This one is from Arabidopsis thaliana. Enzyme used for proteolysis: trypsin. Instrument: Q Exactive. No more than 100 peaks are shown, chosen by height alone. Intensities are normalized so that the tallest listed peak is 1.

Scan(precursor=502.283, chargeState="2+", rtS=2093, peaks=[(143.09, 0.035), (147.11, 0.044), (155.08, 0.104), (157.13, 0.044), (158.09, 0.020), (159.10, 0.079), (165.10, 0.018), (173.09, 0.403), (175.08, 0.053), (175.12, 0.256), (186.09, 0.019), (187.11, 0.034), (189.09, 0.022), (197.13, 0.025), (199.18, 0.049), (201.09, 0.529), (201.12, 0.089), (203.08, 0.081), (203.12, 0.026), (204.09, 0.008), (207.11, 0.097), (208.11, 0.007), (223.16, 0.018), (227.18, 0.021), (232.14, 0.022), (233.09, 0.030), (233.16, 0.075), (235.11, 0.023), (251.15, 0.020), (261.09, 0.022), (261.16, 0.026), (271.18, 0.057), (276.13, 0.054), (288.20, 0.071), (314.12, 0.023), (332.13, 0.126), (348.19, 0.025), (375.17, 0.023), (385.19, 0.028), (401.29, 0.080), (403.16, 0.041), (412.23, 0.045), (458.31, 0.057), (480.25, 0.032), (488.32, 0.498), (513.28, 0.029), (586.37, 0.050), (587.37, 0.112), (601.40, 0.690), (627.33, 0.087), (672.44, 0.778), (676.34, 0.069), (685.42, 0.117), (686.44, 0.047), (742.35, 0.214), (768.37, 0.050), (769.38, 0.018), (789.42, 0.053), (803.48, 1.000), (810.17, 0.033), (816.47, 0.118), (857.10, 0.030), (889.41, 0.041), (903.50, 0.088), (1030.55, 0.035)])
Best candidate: AEMALSLLR
Confidence in the match: 99%
Runners-up: none close
Chemical formula: C43H78N12O13S | Monoisotopic mass: 1002.5532 Da | Explained intensity: 69% | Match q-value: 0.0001 | Observed mass: 1002.551 Da
Assigned peaks: y1-NH3 = 158.09 | a2 = 173.09 | y1 = 175.12 | internal LL-CO = 199.18 | b2 = 201.09 | internal LS = 201.12 | internal MA = 203.08 | internal MA M+1 = 204.09 | internal LL = 227.18 | internal EM-CO = 233.09 | internal EM = 261.09 | y2-NH3 = 271.18 | y2 = 288.20 | b3-H2O = 314.12 | b3 = 332.13 | a4 = 375.17 | y3 = 401.29 | b4 = 403.16 | y4 = 488.32 | y5 = 601.40 | y6 = 672.44 | y7 = 803.48